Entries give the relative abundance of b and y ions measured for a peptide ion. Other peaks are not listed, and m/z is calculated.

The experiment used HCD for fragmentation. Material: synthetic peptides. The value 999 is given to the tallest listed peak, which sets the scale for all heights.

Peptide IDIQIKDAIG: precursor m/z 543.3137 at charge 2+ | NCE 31
-----
189.1234|250 <y2>
229.1183|849 <b2>
260.1605|10 <y3>
342.2024|200 <b3>
372.7162|30 <y7^2+>
375.1874|10 <y4>
413.7371|100 <b7^2+>
429.2582|140 <y8^2+>
449.2556|130 <b8^2+>
470.2609|410 <b4>
503.2824|450 <y5>
583.3450|190 <b5>
616.3665|460 <y6>
711.4399|30 <b6>
744.4250|310 <y7>
826.4669|140 <b7>
857.5091|200 <y8>
897.5040|999 <b8>
972.5360|170 <y9>
-----

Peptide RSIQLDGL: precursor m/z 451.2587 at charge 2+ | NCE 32
-----
132.1019|430 <y1>
189.1234|460 <y2>
243.1452|70 <b4^2+>
244.1404|40 <b2>
304.1503|40 <y3>
357.2245|360 <b3>
417.2344|20 <y4>
485.2831|999 <b4>
598.3671|300 <b5>
713.3940|879 <b6>
770.4155|490 <b7>
-----

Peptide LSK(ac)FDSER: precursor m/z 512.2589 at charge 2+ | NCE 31
-----
175.1190|90 <y1>
201.1234|100 <b2>
304.1616|20 <y2>
371.2289|50 <b3>
391.1936|270 <y3>
412.2009|250 <y6^2+>
455.7169|130 <y7^2+>
506.2205|390 <y4>
653.2889|999 <y5>
823.3945|460 <y6>
910.4265|629 <y7>
-----

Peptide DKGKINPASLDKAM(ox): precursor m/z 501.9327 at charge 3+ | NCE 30
-----
166.0532|50 <y1>
237.0903|60 <y2>
244.1292|150 <b2>
297.1518|30 <y5^2+>
301.1506|20 <b3>
328.6899|20 <b6^2+>
365.1853|70 <y3>
377.2163|120 <b7^2+>
412.7349|280 <b8^2+>
424.7128|220 <y8^2+>
429.2456|50 <b4>
456.2509|50 <b9^2+>
480.2122|250 <y4>
542.3297|50 <b5>
593.2963|220 <y5>
630.8345|300 <y12^2+>
656.3726|140 <b6>
680.3284|999 <y6>
751.3655|110 <y7>
848.4182|110 <y8>
911.4945|20 <b9>
-----

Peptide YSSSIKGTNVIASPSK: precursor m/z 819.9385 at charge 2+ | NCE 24
-----
147.1128|20 <y1>
251.1026|40 <b2>
331.1976|669 <y3>
418.2296|370 <y4>
425.1667|100 <b4>
489.2667|300 <y5>
538.2507|190 <b5>
551.3168|130 <y11^2+>
602.3508|110 <y6>
651.3748|180 <y13^2+>
666.3457|110 <b6>
694.8908|470 <y14^2+>
723.3672|40 <b7>
738.4069|180 <y15^2+>
746.8857|30 <b15^2+>
815.4622|40 <y8>
824.4149|50 <b8>
916.5098|100 <y9>
973.5313|999 <y10>
1037.5262|120 <b10>
1101.6262|569 <y11>
1150.6102|190 <b11>
1214.7103|50 <y12>
1221.6473|120 <b12>
1308.6794|280 <b13>
-----

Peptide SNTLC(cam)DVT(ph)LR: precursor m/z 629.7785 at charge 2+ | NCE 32
-----
175.1190|549 <y1>
202.0822|999 <b2>
288.2030|490 <y2>
303.1299|929 <b3>
422.1751|150 <y6^2+>
568.2855|70 <y4>
683.3124|310 <y5>
843.3430|659 <y6>
956.4271|370 <y7>
1057.4747|230 <y8>
-----